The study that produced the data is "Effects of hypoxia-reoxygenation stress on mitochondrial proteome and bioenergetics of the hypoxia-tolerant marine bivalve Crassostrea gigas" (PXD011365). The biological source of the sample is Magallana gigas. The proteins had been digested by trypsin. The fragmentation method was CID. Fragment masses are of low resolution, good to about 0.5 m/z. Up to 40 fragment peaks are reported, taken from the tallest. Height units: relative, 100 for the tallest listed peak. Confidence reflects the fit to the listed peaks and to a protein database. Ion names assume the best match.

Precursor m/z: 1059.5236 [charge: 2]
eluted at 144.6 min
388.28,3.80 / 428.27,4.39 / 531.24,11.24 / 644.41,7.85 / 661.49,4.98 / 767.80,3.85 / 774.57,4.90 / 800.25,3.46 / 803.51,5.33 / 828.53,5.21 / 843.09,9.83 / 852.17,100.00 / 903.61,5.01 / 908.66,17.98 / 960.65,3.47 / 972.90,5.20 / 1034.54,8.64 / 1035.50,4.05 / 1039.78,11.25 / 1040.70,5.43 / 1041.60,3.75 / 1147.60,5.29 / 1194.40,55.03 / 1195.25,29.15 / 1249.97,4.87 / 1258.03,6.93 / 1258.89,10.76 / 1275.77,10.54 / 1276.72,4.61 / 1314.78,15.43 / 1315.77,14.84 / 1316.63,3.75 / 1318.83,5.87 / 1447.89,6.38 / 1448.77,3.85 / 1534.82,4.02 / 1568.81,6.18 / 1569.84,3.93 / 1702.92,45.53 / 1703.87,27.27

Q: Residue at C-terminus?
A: K = lysine.

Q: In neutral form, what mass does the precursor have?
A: Result 2117.033 Da; calc: (m/z − 1.00728) × 2.

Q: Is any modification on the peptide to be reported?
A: Yes, the following: acetylation on the N-terminus.

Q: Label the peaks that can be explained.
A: 644.41: y6-NH3; 661.49: y6; 767.80: y14^2; 774.57: y7; 803.51: y15^2; 843.09: y16-H2O^2 or b8; 852.17: y16^2; 903.61: y8; 908.66: y17^2; 972.90: y18^2; 1034.54: y9; 1035.50: y9 M+1; 1147.60: y10; 1258.89: y11-NH3; 1275.77: y11; 1276.72: y11 M+1; 1447.89: y13; 1448.77: y13 M+1; 1534.82: y14; 1702.92: y16; 1703.87: y16 M+1

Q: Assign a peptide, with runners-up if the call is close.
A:
1. [Acetyl]-MEIPASGDQIMELTGDKLK (almost certain, 99%)

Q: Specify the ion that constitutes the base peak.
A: At m/z 852.17 the ion is y16^2, which denotes the last 16 residues (PASGDQIMELTGDKLK), charge 2+.

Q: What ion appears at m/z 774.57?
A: For m/z 774.57, the assignment is y7: the last 7 residues (LTGDKLK), charge 1+.

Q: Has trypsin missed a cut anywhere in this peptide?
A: 1 missed: after K17.

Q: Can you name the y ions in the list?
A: y6, y7, y8, y9, y10, y11, y13, y14, y15, y16, y17 and y18.